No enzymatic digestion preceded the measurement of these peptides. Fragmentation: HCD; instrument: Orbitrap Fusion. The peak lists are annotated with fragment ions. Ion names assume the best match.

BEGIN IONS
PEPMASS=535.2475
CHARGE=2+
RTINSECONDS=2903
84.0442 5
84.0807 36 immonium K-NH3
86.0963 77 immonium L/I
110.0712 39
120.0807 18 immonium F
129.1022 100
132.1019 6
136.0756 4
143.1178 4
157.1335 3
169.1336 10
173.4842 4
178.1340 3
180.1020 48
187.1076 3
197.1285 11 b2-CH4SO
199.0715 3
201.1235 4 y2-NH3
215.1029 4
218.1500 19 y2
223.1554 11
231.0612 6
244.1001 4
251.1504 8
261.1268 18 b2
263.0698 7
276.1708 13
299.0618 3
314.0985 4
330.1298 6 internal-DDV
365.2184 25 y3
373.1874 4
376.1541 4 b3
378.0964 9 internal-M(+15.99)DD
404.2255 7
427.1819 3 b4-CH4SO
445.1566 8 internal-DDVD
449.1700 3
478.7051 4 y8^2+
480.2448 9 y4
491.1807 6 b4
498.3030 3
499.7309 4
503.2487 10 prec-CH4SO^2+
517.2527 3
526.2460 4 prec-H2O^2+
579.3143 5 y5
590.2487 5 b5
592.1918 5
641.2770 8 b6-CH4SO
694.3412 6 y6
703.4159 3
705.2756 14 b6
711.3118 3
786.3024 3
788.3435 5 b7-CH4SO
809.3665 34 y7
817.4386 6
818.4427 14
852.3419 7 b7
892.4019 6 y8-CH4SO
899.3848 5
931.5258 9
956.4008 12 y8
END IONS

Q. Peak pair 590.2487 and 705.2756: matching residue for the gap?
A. Subtraction gives 115.0269, which matches the residue mass of aspartate (D) (115.0269).

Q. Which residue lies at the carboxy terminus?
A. Alanine (A).

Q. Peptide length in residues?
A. The peptide has 9 residues.

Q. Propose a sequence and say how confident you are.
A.
1. LM(+15.99)DDVDFKA (confident)

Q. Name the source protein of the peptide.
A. Hypoxia up-regulated protein 1 (HYOU1, Q9Y4L1), residues 333 to 341.

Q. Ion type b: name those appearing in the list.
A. b2, b3, b4, b5, b6 and b7.

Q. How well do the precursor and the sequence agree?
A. Using the theoretical m/z of 535.2472, one obtains an error of +0.6 ppm.